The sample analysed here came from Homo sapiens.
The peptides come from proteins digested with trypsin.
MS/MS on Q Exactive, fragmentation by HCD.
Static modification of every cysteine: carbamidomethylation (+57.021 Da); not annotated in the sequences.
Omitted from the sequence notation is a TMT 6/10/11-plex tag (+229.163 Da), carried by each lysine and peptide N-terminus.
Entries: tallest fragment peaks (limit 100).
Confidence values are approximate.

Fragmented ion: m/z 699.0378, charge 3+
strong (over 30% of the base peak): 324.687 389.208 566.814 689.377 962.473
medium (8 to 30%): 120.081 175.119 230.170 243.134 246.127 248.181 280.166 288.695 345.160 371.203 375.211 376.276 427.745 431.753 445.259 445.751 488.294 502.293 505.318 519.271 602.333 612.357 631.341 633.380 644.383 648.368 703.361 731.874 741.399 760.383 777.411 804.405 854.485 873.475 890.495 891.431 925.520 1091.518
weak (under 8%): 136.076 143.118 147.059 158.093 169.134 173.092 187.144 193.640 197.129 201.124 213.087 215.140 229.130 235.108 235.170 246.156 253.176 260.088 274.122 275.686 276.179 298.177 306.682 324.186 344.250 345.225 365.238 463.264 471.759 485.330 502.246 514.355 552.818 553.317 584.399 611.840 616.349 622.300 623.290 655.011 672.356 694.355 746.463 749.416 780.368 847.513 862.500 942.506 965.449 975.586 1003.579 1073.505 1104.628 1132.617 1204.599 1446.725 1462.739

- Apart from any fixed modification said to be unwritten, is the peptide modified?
  Yes, list oxidation on M13.

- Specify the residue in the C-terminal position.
  R = arginine.

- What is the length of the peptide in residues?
  Residue count: 16.

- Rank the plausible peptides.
  RFDEILEVSDGIM[+15.9949]VAR
Estimated confidence: 98%

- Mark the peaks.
  324.687 b3++, 389.208 b4++, 566.814 b7++, 175.119 y1, 777.411 b4, 230.170 cleaved tag, 445.751 b5++, 502.293 b6++, 760.383 b4-NH3, 648.368 b3, 890.495 b5, 631.341 b3-NH3, 873.475 b5-NH3, 120.081 imm. F, 246.156 y2, 158.093 y1-NH3, 345.225 y3, 1132.617 b7, 616.349 b8++, 193.640 b1++, 1003.579 b6, 975.586 a6, 862.500 a5, 1104.628 a7, 260.088 int. SDG, 749.416 a4, 229.130 y2-NH3

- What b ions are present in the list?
  b1, b3, b4, b5, b6, b7 and b8.